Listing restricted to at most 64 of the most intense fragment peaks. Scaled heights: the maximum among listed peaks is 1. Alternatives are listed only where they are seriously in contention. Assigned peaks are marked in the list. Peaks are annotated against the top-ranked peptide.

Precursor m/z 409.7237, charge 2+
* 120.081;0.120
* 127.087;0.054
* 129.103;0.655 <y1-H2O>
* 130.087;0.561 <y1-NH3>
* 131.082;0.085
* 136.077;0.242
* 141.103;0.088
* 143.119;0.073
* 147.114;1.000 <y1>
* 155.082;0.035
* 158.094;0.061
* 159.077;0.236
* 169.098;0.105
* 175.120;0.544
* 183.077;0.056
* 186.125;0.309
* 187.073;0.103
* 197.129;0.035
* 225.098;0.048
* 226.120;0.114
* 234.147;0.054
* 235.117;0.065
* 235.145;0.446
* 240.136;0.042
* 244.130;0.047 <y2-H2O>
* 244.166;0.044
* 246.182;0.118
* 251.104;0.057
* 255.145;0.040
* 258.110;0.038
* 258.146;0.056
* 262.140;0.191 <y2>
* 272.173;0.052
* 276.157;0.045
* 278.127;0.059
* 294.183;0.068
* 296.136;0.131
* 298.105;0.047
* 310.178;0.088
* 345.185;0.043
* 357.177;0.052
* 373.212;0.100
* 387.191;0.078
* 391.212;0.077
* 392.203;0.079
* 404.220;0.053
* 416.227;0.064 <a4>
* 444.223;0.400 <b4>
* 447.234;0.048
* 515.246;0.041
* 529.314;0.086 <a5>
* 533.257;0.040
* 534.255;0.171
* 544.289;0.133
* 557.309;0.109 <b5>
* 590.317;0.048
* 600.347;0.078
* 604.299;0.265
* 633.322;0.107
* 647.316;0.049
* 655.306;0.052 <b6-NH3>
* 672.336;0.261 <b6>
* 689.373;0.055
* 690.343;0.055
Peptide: RGTEIDK [85%]
PTMs: none
Formula: C33H59N11O13
Monoisotopic mass: 817.4294 Da
Matched intensity: 39%
Bond coverage: 3 of 6
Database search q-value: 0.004
Residues the ladder does not order: R1-E4

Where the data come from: Species: Arabidopsis thaliana. Sample details: strain: Col-0; genotype: wild type; material: seedlings (cotyledons); treatment: lincomycin; time: 6 days after sowing; extract: soluble protein fraction. Enzyme: trypsin. Mass spectrometer: Q Exactive.